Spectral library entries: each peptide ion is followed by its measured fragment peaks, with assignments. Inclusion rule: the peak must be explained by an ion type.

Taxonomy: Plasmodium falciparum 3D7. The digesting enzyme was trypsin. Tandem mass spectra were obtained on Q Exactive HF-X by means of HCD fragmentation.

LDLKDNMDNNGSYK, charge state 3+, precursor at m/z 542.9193
  129.103 [999] y1-H2O
  136.076 [284] Y immonium
  201.124 [366] a2
  229.119 [211] b2
  454.231 [184] y4
  568.266 [90] y5
  682.320 [217] y6
  699.359 [123] b6
  757.324 [82] y13++
  797.343 [199] y7
  928.402 [37] b8-NH3
  1042.405 [94] y9
  1140.421 [45] y10-NH3
  1157.454 [185] y10
Posterior probability: 0.99

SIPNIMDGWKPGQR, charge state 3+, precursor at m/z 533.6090
  173.129 [999] a2
  201.125 [190] b2
  325.188 [203] int. IPN
  414.730 [62] y7++
  457.253 [598] y4
  466.902 [77] y12+++
  651.323 [73] y11++
  699.852 [113] y12++
  828.453 [110] y7
  943.481 [119] y8
  1074.525 [123] y9
  1187.601 [29] y10
Posterior probability: 0.99

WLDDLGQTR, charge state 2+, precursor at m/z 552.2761
  84.045 [103] Q-NH3 immonium
  86.097 [999] L/I immonium
  88.040 [77] D immonium
  159.092 [301] W immonium
  272.176 [199] a2
  286.138 [99] int. DLG
  461.248 [107] y4
  574.334 [82] y5
  689.360 [71] y6
  804.384 [175] y7
  917.473 [60] y8
Posterior probability: 0.98

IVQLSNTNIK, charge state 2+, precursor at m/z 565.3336
  84.045 [127] Q-NH3 immonium
  84.082 [214] K-NH3 immonium
  86.097 [992] L/I immonium
  129.103 [461] y1-H2O
  185.166 [999] a2
  213.161 [370] b2
  297.155 [286] int. LSN-H2O
  315.165 [215] int. LSN
  341.219 [172] b3
  374.243 [55] y3
  450.250 [153] y8-H2O++
  475.293 [61] y4
  589.333 [59] y5
  676.362 [210] y6
  789.447 [188] y7
  900.476 [124] y8-NH3
  917.508 [169] y8
Posterior probability: 0.99

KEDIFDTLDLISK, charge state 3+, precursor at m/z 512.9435
  120.081 [999] F immonium
  129.103 [362] y1-H2O
  234.145 [239] y2
  355.158 [94] b3-H2O
  460.314 [171] y4
  486.256 [313] b4
  575.340 [346] y5
  633.328 [87] b5
  748.353 [207] b6
Posterior probability: 0.99